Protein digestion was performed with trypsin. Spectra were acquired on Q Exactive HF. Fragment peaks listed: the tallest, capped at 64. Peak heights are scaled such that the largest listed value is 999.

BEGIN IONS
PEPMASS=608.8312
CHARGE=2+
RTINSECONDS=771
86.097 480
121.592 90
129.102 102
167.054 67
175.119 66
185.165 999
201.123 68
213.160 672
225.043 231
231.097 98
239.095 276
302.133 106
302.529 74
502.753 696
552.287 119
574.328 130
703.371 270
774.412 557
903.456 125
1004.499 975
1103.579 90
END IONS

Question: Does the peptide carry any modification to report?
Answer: Modifications to report: none.

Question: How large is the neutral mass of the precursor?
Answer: The expression (m/z − 1.00728) × 2 evaluates to 1215.648 Da.

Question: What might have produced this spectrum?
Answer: IVTEAEAAREK [confident, 99%]

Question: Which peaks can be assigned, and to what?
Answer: 86.097 (immonium L/I), 129.102 (y1-H2O+), 185.165 (a2+), 201.123 (internal VT), 213.160 (b2+), 231.097 (internal TE), 302.133 (internal TEA), 502.753 (y9++), 552.287 (y10++), 574.328 (y5+), 703.371 (y6+), 774.412 (y7+), 903.456 (y8+), 1004.499 (y9+), 1103.579 (y10+)

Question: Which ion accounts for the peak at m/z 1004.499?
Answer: m/z 1004.499 is identified as y9+, representing the last 9 residues (TEAEAAREK), charge 1+.